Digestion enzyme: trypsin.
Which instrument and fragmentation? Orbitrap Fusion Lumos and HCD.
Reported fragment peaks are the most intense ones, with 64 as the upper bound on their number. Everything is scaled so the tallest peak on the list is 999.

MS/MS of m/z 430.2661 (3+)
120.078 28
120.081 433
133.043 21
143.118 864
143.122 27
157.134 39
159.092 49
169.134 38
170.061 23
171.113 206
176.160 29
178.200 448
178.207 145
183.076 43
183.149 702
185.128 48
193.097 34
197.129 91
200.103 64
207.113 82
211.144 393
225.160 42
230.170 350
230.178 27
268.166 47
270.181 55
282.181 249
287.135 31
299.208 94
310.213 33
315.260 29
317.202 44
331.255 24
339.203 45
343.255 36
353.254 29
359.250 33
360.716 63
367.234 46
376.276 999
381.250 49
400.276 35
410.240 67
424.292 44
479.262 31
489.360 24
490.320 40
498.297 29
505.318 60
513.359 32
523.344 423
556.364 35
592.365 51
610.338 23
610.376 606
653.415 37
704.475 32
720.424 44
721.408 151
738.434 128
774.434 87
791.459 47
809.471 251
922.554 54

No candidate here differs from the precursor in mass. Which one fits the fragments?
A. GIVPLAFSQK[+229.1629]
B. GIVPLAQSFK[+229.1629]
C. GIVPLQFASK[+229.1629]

GIVPLAQSFK[+229.1629], listed as B.

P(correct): 0.99
Ion assignments:
immonium F: 120.081
a_2: 143.118
internal-LA-28: 157.134
internal-VP-28: 169.134
b_2: 171.113
internal-PL-28: 183.149
internal-LA: 185.128
internal-VP: 197.129
internal-AQ: 200.103
internal-PL: 211.144
whole tag: 230.170
b_3: 270.181
internal-PLA: 282.181
internal-AQS: 287.135
internal-IVP: 310.213
y_1-17: 359.250
y_4-18^2: 360.716
b_4: 367.234
y_1: 376.276
internal-VPLA: 381.250
internal-PLAQ: 410.240
y_2: 523.344
y_3-18: 592.365
y_3: 610.376
y_4-18: 720.424
y_4-17: 721.408
y_4: 738.434
y_5-18: 791.459
y_5: 809.471
y_6: 922.554